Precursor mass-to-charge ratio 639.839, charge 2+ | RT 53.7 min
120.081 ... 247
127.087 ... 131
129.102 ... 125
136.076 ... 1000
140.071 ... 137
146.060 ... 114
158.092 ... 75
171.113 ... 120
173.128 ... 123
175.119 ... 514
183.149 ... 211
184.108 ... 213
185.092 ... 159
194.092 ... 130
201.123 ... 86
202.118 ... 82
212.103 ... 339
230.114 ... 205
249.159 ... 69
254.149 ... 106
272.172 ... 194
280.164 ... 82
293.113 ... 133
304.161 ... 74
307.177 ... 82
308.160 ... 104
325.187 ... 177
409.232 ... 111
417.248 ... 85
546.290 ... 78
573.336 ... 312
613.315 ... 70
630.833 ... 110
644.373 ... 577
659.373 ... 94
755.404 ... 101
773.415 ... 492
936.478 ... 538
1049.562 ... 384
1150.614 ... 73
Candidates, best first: {"QTLYEAGVLER": "99%"}
Modified residues: none
Formula: C56H91N15O19
Calculated monoisotopic mass: 1277.6616 Da
Matched intensity: 65%
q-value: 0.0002
Source protein: Uncharacterized protein (PTSG_09450, F2UMN3)
Location: 147-157
Organism: Salpingoeca rosetta
Order not shown by the fragments: G7-V8
Assignments: 175.119 -> y1, 304.161 -> y2, 417.248 -> y3, 573.336 -> y5, 644.373 -> y6, 773.415 -> y7, 936.478 -> y8, 1049.562 -> y9, 1150.614 -> y10, 230.114 -> b2, 158.092 -> y1-17, 755.404 -> y7-18, 212.103 -> b2-18, 325.187 -> b3-18, 202.118 -> a2, 630.833 -> precursor-18^2, 293.113 -> int(YE), 136.076 -> imm. Y

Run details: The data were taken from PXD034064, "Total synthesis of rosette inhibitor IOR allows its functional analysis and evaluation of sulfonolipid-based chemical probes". Enzyme: trypsin.